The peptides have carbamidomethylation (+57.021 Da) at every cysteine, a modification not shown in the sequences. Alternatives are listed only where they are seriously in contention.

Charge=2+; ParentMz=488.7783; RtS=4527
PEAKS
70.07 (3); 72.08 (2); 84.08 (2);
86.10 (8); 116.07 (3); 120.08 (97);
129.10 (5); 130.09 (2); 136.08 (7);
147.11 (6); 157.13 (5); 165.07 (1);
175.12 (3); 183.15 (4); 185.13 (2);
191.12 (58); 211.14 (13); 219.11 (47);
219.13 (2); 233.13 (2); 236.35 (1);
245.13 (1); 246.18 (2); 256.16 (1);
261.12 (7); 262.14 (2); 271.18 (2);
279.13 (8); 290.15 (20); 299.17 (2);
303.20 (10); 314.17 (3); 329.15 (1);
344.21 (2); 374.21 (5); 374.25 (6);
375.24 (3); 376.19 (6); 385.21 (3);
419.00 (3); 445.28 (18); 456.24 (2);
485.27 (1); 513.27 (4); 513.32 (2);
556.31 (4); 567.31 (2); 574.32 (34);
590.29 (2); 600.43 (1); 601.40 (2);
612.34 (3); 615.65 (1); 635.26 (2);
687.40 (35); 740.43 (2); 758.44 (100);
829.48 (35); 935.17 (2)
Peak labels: y1 +K (147.11), y2 +V (246.18), y3 +G (303.20), y5 +AA (445.28), y6 +E (574.32), y7 +L (687.40), y7++ (344.21), y8 +A (758.44), y9 +A (829.48), b2 +FA (219.11), b3 +A (290.15), y1-H2O (129.10), y1-NH3 (130.09), y6-H2O (556.31), y8-H2O (740.43), a2 (191.12), AL-CO internal (157.13), AL internal (185.13), AAL internal (256.16), AAGV internal (299.17), ALE internal (314.17), EAAG internal (329.15), AALE internal (385.21), imm. V (72.08), imm. K-NH3 (84.08), imm. L/I (86.10), imm. F (120.08)
Candidates, best first:
- FAALEAAGVK (almost certain, 99%)
Modified residues: none; Precursor mass error: +3.2 ppm; Bond coverage: 8 of 9; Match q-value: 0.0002; Observed mass: 975.542 Da

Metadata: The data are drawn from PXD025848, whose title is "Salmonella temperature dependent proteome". The sample was prepared from Salmonella enterica subsp. enterica serovar Typhimurium str. 14028S. Experimental condition: strain: 14028s (NCTC 12023); genotype: wild type; material: whole cell lysate; treatment: growth temperature 20 °C; medium: LB medium. The peptides come from proteins digested with trypsin. Instrument used: Q Exactive.